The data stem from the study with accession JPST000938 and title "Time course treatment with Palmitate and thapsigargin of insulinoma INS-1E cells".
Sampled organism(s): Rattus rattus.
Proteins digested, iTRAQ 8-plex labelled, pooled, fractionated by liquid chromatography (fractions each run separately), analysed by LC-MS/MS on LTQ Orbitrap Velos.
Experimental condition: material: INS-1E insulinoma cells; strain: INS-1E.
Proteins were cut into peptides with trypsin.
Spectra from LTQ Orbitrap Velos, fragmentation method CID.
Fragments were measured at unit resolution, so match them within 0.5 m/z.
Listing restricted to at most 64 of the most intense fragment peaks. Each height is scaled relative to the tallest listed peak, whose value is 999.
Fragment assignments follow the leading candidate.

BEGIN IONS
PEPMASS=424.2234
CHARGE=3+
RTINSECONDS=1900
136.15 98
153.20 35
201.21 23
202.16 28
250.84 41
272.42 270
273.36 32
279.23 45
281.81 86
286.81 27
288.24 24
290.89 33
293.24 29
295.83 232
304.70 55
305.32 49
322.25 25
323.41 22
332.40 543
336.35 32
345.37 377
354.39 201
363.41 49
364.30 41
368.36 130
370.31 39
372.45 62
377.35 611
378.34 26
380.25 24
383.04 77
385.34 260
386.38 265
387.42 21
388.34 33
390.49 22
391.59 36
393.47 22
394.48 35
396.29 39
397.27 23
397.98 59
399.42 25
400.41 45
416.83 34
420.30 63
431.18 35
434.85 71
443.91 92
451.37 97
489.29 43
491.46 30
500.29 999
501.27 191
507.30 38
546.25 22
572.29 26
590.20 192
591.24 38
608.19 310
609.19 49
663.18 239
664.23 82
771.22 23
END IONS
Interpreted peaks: 272.42 y2 | 385.34 y3 | 250.84 y4^2 | 663.18 y5 | 332.40 y5^2 | 420.30 b1 | 507.30 b2 | 608.19 b3 | 386.38 b4^2 | 443.91 b5^2 | 368.36 y3-NH3 | 489.29 b2-H2O | 590.20 b3-H2O | 377.35 b4-H2O^2 | 500.29 y4 or b6^2 | 136.15 imm Y | 591.24 b3-H2O 13C | 609.19 b3 13C | 664.23 y5 13C
Assignment: (+304.21)-DSTYDLPR
Certainty: firm, 99%
Mods: an iTRAQ 8-plex tag on the N-terminus
Elemental formula: C48[13C]7H87N14[15N]O19
Monoisotopic mass: 1269.6508 Da
Precursor mass error: -1.9 ppm
Intensity explained: 63%
Backbone bonds with an ion: 6 of 7
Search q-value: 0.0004
Protein: GRB2-associated-binding protein 2 (Gab2, Q9EQH1)
Position in protein: 260-267
Measured neutral mass: 1269.648 Da